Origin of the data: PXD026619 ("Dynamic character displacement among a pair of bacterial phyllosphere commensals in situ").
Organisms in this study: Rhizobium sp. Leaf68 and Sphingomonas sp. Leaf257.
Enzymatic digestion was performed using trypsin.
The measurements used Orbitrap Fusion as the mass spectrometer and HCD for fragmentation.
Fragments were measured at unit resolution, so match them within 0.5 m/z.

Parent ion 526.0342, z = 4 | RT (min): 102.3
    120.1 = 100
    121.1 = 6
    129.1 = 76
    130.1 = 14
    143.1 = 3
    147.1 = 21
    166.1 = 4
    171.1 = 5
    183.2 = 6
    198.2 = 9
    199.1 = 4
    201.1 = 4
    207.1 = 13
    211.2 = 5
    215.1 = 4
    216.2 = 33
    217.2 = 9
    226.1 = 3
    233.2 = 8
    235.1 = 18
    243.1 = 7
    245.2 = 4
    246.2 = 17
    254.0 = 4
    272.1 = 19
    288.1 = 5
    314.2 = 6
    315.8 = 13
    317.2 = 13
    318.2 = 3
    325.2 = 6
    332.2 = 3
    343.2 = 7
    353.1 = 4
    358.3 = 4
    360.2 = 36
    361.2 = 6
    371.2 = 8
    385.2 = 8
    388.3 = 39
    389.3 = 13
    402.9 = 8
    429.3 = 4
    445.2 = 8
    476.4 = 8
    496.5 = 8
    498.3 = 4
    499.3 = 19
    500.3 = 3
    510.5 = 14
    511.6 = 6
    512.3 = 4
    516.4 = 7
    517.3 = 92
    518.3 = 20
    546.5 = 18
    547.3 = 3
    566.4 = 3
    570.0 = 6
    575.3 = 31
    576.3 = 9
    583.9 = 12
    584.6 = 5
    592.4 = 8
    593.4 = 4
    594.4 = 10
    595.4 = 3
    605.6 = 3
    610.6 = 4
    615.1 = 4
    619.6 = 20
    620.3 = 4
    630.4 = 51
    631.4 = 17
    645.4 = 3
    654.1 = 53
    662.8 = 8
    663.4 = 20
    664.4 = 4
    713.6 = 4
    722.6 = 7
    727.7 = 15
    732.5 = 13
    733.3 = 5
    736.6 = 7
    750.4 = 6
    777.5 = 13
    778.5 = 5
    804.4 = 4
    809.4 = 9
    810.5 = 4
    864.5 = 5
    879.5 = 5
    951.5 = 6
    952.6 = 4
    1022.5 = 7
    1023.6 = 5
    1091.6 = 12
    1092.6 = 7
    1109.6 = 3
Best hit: SKPFDPHPLFASFIEAAVK 99%
Chemical formula: C101H149N23O26; Monoisotopic mass: 2100.1044 Da; Matched intensity: 59%; Cleavages seen: 13 of 18; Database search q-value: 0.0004; Precursor neutral mass: 2100.108 Da; Order not shown by the fragments: S1-K2, P3-D5, P6-H7, P8-L9
Fragment ions: 147.1 (y1); 246.2 (y2); 317.2 (y3); 388.3 (y4); 517.3 (y5); 630.4 (y6); 315.8 (y6++); 777.5 (y7); 864.5 (y8); 216.2 (b2); 575.3 (b5); 809.4 (b7); 510.5 (b9++); 583.9 (b10++); 662.8 (b12++); 736.6 (b13++); 129.1 (y1-H2O); 499.3 (y5-H2O); 198.2 (b2-H2O); 654.1 (b12-H2O++); 619.6 (b11++ or b17+++); 120.1 (imm(F)); 389.3 (y4 iso1); 518.3 (y5 iso1); 576.3 (b5 iso1); 631.4 (y6 iso1); 778.5 (y7 iso1); 810.5 (b7 iso1)